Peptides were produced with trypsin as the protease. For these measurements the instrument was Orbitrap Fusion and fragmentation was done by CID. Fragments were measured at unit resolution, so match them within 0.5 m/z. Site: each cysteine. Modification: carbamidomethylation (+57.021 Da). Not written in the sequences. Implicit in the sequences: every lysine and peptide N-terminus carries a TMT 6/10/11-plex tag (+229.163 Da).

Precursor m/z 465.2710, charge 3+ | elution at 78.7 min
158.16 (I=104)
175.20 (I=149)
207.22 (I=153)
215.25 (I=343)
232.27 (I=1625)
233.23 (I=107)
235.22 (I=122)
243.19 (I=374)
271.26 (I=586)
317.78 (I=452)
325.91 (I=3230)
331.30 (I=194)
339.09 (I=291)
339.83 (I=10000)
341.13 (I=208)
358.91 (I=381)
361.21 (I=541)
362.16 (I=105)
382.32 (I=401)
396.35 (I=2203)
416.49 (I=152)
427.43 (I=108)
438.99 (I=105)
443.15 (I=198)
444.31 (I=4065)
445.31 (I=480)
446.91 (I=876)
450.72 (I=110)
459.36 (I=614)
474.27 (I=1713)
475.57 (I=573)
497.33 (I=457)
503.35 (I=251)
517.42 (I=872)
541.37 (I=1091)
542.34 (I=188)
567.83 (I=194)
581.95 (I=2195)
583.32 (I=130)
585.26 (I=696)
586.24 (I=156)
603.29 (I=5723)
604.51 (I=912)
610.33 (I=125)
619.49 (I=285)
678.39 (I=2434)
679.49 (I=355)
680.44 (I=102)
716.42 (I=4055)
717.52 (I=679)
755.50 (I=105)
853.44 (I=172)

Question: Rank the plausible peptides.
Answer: TIPHIEIEGR (confidence 99%)

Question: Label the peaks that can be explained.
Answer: 232.27 = y2, 339.83 = b4++, 358.91 = y6++, 361.21 = y3, 362.16 = y3 M+1, 396.35 = b5++, 444.31 = b2, 445.31 = b2 M+1, 459.36 = precursor-H2O+++, 474.27 = y4, 517.42 = b7++, 541.37 = b3, 542.34 = b3 M+1, 581.95 = b8++, 585.26 = y5-H2O, 586.24 = y5-H2O M+1, 603.29 = y5, 678.39 = b4, 679.49 = b4 M+1, 716.42 = y6, 717.52 = y6 M+1, 853.44 = y7

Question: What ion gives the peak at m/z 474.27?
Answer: The ion observed at m/z 474.27 is y4. It represents the last 4 residues (IEGR), charge 1+.

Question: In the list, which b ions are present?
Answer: b2, b3, b4, b5, b7 and b8.

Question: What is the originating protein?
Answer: Xanthine dehydrogenase (PAPYR_7178, A0ABQ8UI25), residues 845 to 854.